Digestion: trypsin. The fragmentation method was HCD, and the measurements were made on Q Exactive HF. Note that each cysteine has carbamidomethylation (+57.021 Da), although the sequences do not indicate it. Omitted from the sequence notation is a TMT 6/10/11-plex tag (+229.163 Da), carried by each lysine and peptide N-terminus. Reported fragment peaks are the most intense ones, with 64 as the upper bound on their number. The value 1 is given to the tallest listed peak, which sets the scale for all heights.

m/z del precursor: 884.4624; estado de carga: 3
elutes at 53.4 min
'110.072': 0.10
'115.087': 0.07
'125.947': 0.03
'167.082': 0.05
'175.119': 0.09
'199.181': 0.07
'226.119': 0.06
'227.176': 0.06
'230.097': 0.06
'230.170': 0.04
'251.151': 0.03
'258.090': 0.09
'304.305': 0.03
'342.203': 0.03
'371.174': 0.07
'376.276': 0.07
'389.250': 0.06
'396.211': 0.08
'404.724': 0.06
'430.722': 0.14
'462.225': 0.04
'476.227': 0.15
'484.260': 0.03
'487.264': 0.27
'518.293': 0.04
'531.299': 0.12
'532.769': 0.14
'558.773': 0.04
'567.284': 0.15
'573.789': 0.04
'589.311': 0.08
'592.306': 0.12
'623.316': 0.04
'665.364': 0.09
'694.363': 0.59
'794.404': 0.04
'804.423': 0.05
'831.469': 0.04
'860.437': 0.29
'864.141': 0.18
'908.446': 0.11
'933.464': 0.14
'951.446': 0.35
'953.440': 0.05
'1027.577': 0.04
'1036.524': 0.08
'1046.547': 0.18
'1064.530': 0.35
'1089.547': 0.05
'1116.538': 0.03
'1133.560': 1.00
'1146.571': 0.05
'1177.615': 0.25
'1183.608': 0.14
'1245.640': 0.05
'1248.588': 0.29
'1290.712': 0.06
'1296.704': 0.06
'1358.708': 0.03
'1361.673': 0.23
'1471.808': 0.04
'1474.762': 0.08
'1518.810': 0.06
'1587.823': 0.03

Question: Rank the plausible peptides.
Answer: ATEYPCLLILDPQNEFETLR (0.99)

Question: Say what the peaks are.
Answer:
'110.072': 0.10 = none
'115.087': 0.07 = none
'125.947': 0.03 = none
'167.082': 0.05 = none
'175.119': 0.09 = y1
'199.181': 0.07 = int(LL-28)
'226.119': 0.06 = int(PQ)
'227.176': 0.06 = int(LL)
'230.097': 0.06 = int(PC-28)
'230.170': 0.04 = intact tag
'251.151': 0.03 = none
'258.090': 0.09 = int(PC)
'304.305': 0.03 = none
'342.203': 0.03 = int(ILD)
'371.174': 0.07 = int(PCL)
'376.276': 0.07 = none
'389.250': 0.06 = y3
'396.211': 0.08 = none
'404.724': 0.06 = none
'430.722': 0.14 = none
'462.225': 0.04 = none
'476.227': 0.15 = none
'484.260': 0.03 = int(PCLL)
'487.264': 0.27 = none
'518.293': 0.04 = y4
'531.299': 0.12 = b3
'532.769': 0.14 = none
'558.773': 0.04 = y9-17^2
'567.284': 0.15 = y9^2
'573.789': 0.04 = none
'589.311': 0.08 = none
'592.306': 0.12 = none
'623.316': 0.04 = none
'665.364': 0.09 = y5
'694.363': 0.59 = b4
'794.404': 0.04 = y6
'804.423': 0.05 = none
'831.469': 0.04 = none
'860.437': 0.29 = none
'864.141': 0.18 = none
'908.446': 0.11 = y7
'933.464': 0.14 = none
'951.446': 0.35 = b6
'953.440': 0.05 = none
'1027.577': 0.04 = none
'1036.524': 0.08 = none
'1046.547': 0.18 = none
'1064.530': 0.35 = b7
'1089.547': 0.05 = none
'1116.538': 0.03 = y9-17
'1133.560': 1.00 = y9
'1146.571': 0.05 = none
'1177.615': 0.25 = b8
'1183.608': 0.14 = none
'1245.640': 0.05 = none
'1248.588': 0.29 = y10
'1290.712': 0.06 = none
'1296.704': 0.06 = none
'1358.708': 0.03 = none
'1361.673': 0.23 = y11
'1471.808': 0.04 = none
'1474.762': 0.08 = y12
'1518.810': 0.06 = b11
'1587.823': 0.03 = none